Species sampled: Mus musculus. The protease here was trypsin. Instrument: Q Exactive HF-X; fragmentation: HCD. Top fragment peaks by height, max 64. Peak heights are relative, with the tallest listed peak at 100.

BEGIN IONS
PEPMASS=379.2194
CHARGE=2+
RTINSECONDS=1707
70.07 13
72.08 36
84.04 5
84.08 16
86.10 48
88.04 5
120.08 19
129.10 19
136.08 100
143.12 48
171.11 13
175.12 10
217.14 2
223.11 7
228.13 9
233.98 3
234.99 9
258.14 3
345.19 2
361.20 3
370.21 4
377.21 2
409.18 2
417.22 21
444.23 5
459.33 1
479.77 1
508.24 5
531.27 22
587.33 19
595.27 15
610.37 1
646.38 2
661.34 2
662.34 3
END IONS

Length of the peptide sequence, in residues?
8 residues in total.

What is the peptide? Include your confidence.
1. GLGLGANR	0.90

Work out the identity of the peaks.
| m/z | ion |
|---|---|
| 175.12 | y1 |
| 417.22 | y4 |
| 587.33 | y6 |
| 171.11 | b2 |
| 228.13 | b3 |
| 143.12 | a2 |
| 370.21 | precursor-H2O++ |
| 86.10 | immonium L/I |

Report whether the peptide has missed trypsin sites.
Missed sites: 0.

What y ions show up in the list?
y1, y4 and y6.

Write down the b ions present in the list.
b2 and b3.

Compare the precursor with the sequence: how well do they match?
The calculated m/z is 379.2194, so the error is 0.0 ppm.